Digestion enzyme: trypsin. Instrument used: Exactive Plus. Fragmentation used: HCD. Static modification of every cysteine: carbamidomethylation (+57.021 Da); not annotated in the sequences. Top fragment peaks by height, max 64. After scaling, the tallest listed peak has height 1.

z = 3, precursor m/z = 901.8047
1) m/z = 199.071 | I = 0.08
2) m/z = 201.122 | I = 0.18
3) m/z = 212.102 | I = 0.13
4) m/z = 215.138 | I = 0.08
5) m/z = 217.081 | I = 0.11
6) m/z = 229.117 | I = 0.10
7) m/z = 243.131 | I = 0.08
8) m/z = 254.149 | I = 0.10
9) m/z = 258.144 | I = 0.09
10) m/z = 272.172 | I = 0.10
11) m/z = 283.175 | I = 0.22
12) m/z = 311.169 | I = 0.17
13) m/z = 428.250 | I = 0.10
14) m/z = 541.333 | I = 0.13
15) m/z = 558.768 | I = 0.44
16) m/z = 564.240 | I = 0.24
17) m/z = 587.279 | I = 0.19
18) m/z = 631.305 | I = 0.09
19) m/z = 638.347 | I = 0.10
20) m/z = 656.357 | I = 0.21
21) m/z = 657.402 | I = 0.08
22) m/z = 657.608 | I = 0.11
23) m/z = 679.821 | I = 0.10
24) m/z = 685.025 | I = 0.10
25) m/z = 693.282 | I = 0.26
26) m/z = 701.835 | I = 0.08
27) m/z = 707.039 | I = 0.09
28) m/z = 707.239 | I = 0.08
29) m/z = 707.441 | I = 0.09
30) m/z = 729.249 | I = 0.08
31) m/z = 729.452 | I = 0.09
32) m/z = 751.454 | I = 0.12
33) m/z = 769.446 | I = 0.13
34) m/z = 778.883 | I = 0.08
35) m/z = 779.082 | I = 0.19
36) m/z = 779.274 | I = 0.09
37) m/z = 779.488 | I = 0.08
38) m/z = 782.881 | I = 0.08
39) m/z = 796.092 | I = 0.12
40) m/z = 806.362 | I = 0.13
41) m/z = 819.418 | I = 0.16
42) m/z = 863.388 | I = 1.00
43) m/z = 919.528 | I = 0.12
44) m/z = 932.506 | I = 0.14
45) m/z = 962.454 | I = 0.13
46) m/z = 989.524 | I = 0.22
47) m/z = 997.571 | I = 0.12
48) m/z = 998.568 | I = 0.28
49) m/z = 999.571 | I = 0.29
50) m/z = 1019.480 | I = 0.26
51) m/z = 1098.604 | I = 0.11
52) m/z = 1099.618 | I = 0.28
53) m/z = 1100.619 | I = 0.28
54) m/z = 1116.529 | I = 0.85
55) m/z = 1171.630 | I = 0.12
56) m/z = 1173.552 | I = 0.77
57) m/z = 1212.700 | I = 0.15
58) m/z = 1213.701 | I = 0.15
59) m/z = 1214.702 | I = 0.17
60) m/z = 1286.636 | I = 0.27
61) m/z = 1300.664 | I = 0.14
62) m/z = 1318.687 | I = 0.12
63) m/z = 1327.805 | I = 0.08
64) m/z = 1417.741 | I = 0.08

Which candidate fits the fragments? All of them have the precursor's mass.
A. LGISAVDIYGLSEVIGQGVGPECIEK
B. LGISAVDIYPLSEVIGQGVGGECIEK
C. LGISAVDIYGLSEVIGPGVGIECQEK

The answer is LGISAVDIYGLSEVIGPGVGIECQEK, option C. b and y ions matched: 12 for A, 4 for B and 18 for C.

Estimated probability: 0.99
Ion assignments: 564.240 -> y4; 693.282 -> y5; 806.362 -> y6; 863.388 -> y7; 962.454 -> y8; 1019.480 -> y9; 1116.529 -> y10; 558.768 -> y10++; 1173.552 -> y11; 587.279 -> y11++; 1286.636 -> y12; 541.333 -> b6; 656.357 -> b7; 769.446 -> b8; 932.506 -> b9; 989.524 -> b10; 1318.687 -> b13; 1417.741 -> b14; 258.144 -> y2-H2O; 638.347 -> b7-H2O; 1171.630 -> b12-H2O; 1300.664 -> b13-H2O; 199.071 -> SE-H2O internal; 201.122 -> IS internal; 212.102 -> GPG internal; 215.138 -> IE-CO internal; 217.081 -> SE internal; 229.117 -> DI internal; 243.131 -> IE internal; 254.149 -> PGV internal; 311.169 -> GPGV internal